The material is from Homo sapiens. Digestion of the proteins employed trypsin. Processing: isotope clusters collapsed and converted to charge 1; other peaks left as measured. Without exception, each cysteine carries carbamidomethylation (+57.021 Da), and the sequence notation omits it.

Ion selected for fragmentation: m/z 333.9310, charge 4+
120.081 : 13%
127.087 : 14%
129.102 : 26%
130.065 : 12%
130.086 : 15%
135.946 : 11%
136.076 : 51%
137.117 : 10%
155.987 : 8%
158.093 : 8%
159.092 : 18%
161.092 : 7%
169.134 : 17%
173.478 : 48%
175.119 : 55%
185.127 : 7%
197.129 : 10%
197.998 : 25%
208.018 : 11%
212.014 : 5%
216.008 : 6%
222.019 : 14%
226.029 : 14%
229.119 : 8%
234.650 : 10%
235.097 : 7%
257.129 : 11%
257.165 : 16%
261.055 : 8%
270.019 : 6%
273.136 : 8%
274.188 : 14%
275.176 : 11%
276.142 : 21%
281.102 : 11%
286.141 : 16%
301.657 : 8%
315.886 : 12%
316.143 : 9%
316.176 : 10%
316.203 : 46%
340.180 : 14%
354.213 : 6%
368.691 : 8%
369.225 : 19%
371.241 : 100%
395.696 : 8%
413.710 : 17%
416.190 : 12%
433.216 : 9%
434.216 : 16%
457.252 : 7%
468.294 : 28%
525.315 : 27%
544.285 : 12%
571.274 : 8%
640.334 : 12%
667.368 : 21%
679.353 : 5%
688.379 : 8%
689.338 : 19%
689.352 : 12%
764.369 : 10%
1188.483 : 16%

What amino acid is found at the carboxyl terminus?
The residue is arginine (R).

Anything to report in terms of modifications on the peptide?
No modifications to list.

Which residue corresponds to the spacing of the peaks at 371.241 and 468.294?
The spacing of 97.053 matches proline (P), whose residue mass is 97.053.

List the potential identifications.
TSGRDKYGPPVR (0.99)

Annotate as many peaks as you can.
175.119  y1 +R
274.188  y2 +V
371.241  y3 +P
468.294  y4 +P
234.650  y4++
525.315  y5 +G
688.379  y6 +Y
433.216  b8++
158.093  y1-NH3
354.213  y3-NH3
457.252  y8-H2O++
395.696  b7-H2O++
161.092  a2
416.190  int(SGRD)
136.076  Imm-Y

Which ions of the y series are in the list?
y1, y2, y3, y4, y5 and y6.

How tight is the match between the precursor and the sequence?
Calculation gives m/z 333.9309, hence an error of +0.2 ppm.

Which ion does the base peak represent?
The identity of the m/z 371.241 peak is y3: the last 3 residues (PVR), charge 1+.